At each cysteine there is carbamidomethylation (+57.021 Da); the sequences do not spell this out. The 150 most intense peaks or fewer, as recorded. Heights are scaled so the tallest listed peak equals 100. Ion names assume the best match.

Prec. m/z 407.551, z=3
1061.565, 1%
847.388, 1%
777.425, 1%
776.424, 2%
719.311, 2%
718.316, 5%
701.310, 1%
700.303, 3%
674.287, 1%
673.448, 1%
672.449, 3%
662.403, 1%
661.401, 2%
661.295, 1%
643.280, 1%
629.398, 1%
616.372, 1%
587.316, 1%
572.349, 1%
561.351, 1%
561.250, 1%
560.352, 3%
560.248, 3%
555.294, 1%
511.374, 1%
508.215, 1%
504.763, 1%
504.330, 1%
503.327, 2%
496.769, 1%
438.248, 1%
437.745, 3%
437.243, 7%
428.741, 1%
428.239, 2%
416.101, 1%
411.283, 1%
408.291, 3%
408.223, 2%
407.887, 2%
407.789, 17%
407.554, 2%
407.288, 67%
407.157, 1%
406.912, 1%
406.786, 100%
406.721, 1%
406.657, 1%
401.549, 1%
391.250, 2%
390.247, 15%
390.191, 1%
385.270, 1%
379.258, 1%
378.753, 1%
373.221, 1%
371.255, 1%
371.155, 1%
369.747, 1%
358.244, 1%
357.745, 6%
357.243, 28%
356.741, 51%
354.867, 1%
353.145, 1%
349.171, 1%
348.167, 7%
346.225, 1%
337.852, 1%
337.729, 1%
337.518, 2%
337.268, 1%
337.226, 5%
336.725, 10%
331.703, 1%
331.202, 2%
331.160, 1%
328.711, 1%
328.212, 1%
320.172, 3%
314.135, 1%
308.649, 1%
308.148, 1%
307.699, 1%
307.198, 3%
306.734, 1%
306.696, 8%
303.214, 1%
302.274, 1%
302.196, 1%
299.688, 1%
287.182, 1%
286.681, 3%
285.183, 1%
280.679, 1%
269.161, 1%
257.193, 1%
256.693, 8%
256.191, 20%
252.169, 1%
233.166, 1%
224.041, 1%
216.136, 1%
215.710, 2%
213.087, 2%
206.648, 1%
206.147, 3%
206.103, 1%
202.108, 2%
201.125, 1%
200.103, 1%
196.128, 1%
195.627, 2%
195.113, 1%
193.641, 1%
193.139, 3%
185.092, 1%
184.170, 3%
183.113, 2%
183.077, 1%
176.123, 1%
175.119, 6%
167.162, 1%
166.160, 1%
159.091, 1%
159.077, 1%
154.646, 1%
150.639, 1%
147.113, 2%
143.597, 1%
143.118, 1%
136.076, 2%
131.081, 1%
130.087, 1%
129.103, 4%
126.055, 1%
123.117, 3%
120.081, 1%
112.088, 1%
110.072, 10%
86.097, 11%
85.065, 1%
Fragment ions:
  86.097 immonium L/I
  110.072 immonium H
  112.088 immonium R-NH3
  143.597 y2-NH3++
  175.119 y1+
  176.123 y1+ isotope
  183.113 a2+
  195.627 y3++
  196.128 y3++ isotope
  252.169 y4++
  280.679 y5++
  303.214 y2+
  314.135 int(PDT)
  320.172 a3+
  331.202 y6++
  331.703 y6++ isotope
  337.518 y9+++
  337.852 y9+++ isotope
  348.167 b3+
  349.171 b3+ isotope
  371.155 int(PDTG)
  373.221 y3-NH3+
  390.247 y3+
  391.250 y3+ isotope
  401.549 precursor-H2O+++
  407.554 precursor+++
  407.887 precursor+++ isotope
  408.223 precursor+++ 2nd isotope
  428.239 y8-H2O++
  428.741 y8-H2O++ isotope
  437.243 y8++
  437.745 y8++ isotope
  438.248 y8++ 2nd isotope
  496.769 y9-H2O++
  503.327 y4+
  504.330 y4+ isotope
  560.248 b5+
  560.352 y5+
  561.250 b5+ isotope
  561.351 y5+ isotope
  643.280 b6-H2O+
  661.295 b6+
  661.401 y6+
  662.403 y6+ isotope
  700.303 b7-H2O+
  701.310 b7-H2O+ isotope
  718.316 b7+
  776.424 y7+
  777.425 y7+ isotope
Suggested sequence: (-17.03)-QVHPDTGISKR (99%)
Modified residues: cyclisation to pyroglutamate on the N-terminus | Elemental formula: C52H85N17O17 | Theoretical neutral mass: 1219.6309 Da | Intensity explained: 23% | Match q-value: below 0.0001 | Organism: Ectocarpus siliculosus | Neutral mass: 1219.631 Da

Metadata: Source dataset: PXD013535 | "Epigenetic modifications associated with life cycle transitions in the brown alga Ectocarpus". The sample under study is from Ectocarpus siliculosus. Conditions of this sample: strain: Ec32; material: histones from isolated nuclei; extract: acid-extracted histones, SDS-PAGE gel band, protease digest. Peptides were generated by digestion with trypsin. The peptide ions were fragmented by HCD; the mass spectrometer was Q Exactive HF-X.